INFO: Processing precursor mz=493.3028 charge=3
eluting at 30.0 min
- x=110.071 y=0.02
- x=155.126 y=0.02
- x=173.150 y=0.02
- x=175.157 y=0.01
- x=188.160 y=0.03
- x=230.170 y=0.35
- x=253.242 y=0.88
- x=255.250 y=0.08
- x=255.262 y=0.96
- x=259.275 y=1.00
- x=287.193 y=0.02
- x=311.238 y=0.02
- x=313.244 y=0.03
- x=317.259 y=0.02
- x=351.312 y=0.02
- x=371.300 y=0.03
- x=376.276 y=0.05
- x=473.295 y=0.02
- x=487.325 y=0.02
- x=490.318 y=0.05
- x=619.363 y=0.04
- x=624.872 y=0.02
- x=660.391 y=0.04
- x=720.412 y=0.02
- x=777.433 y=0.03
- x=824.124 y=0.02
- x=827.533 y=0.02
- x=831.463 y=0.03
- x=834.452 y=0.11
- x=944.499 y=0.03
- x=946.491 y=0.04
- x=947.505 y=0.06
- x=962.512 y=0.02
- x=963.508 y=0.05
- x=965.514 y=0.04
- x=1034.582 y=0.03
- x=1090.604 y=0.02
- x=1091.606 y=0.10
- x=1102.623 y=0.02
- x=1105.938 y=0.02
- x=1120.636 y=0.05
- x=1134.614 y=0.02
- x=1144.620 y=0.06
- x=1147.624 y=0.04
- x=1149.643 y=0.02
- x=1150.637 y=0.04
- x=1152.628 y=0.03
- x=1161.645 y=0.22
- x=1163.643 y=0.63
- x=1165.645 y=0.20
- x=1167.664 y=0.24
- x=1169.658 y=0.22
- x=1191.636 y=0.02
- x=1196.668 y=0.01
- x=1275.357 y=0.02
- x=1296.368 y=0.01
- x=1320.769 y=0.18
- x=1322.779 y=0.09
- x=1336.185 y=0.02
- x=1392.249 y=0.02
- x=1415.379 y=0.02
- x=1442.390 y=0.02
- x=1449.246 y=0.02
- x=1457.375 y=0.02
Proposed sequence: (tmt)-GK(tmt)GGTENK(tmt)
Reliability: 90%
Competing matches: nothing close
Elemental formula: C55[13C]12H115N14[15N]3O19
Theoretical neutral mass: 1476.8869 Da
Bond coverage: 7 of 7
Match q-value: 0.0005
Taxon: Mytilus galloprovincialis
Neutral mass: 1476.887 Da
Order not fixed by the main ion series: none
Explained peaks:
mz,ion
230.170,tag ion
287.193,b1
376.276,y1
473.295,y2-NH3
490.318,y2
619.363,y3
720.412,y4
777.433,y5
834.452,y6
1102.623,b7

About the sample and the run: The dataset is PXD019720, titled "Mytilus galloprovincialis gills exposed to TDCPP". The sample was prepared from Mytilus galloprovincialis. Recorded for this sample: run type: fraction series; material: gills; mixed conditions: control, solvent control (acetone) and TDCPP 10 µg/L at 7 and 28 days; extract: high pH reversed-phase peptide fraction; fraction: fraction 5. The protease used was trypsin. The instrument was LTQ Orbitrap Elite.